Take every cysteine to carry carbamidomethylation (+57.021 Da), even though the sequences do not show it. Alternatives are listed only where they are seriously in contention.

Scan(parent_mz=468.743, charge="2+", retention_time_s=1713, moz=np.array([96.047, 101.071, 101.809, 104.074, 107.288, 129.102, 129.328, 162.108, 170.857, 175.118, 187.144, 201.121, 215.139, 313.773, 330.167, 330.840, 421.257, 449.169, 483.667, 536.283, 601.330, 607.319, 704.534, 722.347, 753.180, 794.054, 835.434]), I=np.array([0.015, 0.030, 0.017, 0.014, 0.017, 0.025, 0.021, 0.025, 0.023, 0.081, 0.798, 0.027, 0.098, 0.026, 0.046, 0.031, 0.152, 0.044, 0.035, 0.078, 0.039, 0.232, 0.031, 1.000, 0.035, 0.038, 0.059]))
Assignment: TLDADFVR
Assignment confidence: high
Formula: C41H65N11O14 | Bonds covered: 6 of 7 | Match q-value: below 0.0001 | From protein: F420-dependent glucose-6-phosphate dehydrogenase (fgd1, A0A0D8FT61) | Position in protein: 259-266 | Precursor neutral mass: 935.471 Da | Order not fixed by the main ion series: F6-V7
Annotated peaks: 175.118 y1 | 187.144 a2 | 215.139 b2 | 330.167 b3 | 421.257 y3 | 449.169 internal DADF | 536.283 y4 | 607.319 y5 | 722.347 y6 | 835.434 y7

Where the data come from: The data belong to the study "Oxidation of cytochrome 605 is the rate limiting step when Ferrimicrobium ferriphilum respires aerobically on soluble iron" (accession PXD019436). Source organism: Ferrimicrobium acidiphilum DSM 19497. Sample details: strain: DSM 19497; material: cells. Digested with trypsin. The fragmentation method was HCD, and the measurements were made on Orbitrap Fusion.